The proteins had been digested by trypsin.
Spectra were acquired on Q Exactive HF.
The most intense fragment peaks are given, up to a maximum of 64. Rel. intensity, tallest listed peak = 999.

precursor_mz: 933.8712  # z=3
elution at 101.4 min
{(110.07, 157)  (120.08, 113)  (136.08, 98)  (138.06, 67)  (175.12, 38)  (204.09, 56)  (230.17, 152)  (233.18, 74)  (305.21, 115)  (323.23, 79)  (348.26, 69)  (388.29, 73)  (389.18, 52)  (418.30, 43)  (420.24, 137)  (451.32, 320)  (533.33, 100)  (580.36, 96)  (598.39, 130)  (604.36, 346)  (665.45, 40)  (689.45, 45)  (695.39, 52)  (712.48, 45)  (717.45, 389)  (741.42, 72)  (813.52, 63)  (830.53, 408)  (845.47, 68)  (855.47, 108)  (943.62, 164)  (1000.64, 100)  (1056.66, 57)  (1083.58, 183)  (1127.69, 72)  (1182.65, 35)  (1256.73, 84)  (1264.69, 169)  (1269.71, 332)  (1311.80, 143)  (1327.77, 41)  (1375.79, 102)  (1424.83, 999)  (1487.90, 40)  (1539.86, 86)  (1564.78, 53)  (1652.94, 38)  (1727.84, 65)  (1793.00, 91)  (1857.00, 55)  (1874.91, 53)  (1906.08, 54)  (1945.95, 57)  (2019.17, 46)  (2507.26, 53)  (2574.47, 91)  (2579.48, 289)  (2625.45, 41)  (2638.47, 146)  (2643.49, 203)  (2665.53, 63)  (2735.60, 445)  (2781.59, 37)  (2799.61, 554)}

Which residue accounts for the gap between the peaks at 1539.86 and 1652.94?
The spacing comes out at 113.08. That corresponds to leucine or isoleucine (L/I), residue mass 113.08.

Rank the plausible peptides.
(tmtpro)-DLAILLGM(ox)LDPAEK(tmtpro)DEK(tmtpro) [0.99]

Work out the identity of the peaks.
305.21 is tag ion, 420.24 is b1, 451.32 is y1, 533.33 is b2, 580.36 is y2, 604.36 is b3, 689.45 is a4, 695.39 is y3, 717.45 is b4, 830.53 is b5, 845.47 is int(PAEK(tmtpro)D), 943.62 is b6, 1000.64 is b7, 1127.69 is y4, 1256.73 is y5, 1327.77 is y6, 1375.79 is b10, 1424.83 is y7, 1539.86 is y8, 1652.94 is y9, 1793.00 is y11-CH4SO, 1857.00 is y11, 1906.08 is y12-CH4SO, 2019.17 is y13-CH4SO, 2799.61 is p

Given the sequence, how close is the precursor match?
Calculated m/z 933.8713 implies an error of -0.1 ppm.